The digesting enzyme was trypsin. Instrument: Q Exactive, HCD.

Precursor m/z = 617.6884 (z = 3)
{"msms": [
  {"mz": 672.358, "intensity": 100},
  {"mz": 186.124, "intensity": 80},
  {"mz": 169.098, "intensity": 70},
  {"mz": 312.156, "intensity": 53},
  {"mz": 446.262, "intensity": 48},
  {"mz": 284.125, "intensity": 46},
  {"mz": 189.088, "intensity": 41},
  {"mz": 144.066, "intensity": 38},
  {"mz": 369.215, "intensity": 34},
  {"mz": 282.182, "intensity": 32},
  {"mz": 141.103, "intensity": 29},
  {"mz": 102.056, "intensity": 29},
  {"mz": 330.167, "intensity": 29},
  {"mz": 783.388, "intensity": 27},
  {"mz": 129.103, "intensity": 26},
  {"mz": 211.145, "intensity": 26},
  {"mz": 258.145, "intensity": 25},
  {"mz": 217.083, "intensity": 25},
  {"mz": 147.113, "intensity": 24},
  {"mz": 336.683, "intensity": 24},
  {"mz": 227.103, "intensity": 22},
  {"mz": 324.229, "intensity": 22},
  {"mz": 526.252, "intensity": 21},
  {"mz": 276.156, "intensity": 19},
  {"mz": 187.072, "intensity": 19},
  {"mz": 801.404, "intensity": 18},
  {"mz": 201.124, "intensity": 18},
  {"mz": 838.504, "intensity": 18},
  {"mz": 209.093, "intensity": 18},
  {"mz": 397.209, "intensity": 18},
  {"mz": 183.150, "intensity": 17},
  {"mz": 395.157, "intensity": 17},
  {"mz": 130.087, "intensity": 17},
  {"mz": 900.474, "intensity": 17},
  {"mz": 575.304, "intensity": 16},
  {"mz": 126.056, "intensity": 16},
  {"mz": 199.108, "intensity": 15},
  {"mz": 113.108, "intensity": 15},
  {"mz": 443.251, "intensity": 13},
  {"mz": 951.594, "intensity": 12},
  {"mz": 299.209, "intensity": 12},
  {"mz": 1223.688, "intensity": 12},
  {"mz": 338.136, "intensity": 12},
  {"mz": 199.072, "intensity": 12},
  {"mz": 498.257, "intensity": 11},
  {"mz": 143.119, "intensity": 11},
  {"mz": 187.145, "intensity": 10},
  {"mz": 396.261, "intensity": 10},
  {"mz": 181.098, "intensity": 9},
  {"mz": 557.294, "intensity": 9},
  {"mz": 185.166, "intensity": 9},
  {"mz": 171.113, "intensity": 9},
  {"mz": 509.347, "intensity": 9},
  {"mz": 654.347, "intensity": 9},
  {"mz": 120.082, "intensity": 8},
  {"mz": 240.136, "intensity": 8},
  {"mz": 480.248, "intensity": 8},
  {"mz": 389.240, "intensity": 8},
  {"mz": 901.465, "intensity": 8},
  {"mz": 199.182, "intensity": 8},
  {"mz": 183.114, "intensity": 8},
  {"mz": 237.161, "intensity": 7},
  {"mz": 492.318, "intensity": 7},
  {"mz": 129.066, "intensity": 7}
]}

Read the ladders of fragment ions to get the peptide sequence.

The precursor has m/z 617.6884 and charge 3+, which gives a neutral mass of 1850.043 Da.

With water plus a proton (19.018) as the starting point, the y ladder from the C-terminus reads:
y1 147.113: +128.095 = K
y2 276.156: +129.043 = E
y3 389.240: +113.084 = L/I
y4 446.262: +57.022 = G
y5 575.304: +129.042 = E
y6 672.358: +97.054 = P
y7 801.404: +129.046 = E
y8 900.474: +99.070 = V
y ion 1223.688: +323.214 = an unassigned stretch
Gap between the last y ion and the whole peptide (MH+): 627.36 = an unassigned stretch

b ladder, read from the N-terminal end, beginning with a proton (1.007):
b2 217.083: +216.076 = a gap (could be D + T, or E + S, in either order)
b3 330.167: +113.084 = L/I
b4 443.251: +113.084 = L/I
b ion 838.504: +395.253 = an unassigned stretch
b ion 951.594: +113.090 = L/I

From b 443.251, y 1223.688 and the neutral mass: 185.12 = K(+57.02)
From b 838.504, y 1223.688 and the neutral mass: 210.13 = a gap (could be L/I + P, in either order)

The steps fix [216.076]LLK[+57.0215][210.13]LVEPEGLEK, where a mass stands for residues that they leave open. Leu and Ile weigh the same, so both are written L.

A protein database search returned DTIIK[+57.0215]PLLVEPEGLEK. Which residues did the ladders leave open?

216.076 = DT (calculated 216.075)
210.13 = PL (calculated 210.137)
Whole peptide: calculated 1850.040 Da, measured 1850.043.

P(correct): 0.90
Interpreted peaks: y1 = 147.113; y2 = 276.156; y3 = 389.240; y4 = 446.262; y5 = 575.304; y6 = 672.358; y6++ = 336.683; y7 = 801.404; y8 = 900.474; y11 = 1223.688; b2 = 217.083; b3 = 330.167; b4 = 443.251; b7 = 838.504; b8 = 951.594; y1-H2O = 129.103; y1-NH3 = 130.087; y2-H2O = 258.145; y5-H2O = 557.294; y6-H2O = 654.347; y7-H2O = 783.388; b2-H2O = 199.072; b3-H2O = 312.156; a2 = 189.088; internal-GL-CO = 143.119; internal-GL = 171.113; internal-PL-CO = 183.150; internal-EG = 187.072; internal-EP-CO = 199.108; internal-EP-H2O = 209.093; internal-PL = 211.145; internal-EP = 227.103; internal-PEG = 284.125; internal-IK[+57.0215] = 299.209; internal-PLL = 324.229; internal-IK[+57.0215]P = 396.261; internal-PEGL = 397.209; internal-IIK[+57.0215]P = 509.347; internal-PEGLE = 526.252; imm E = 102.056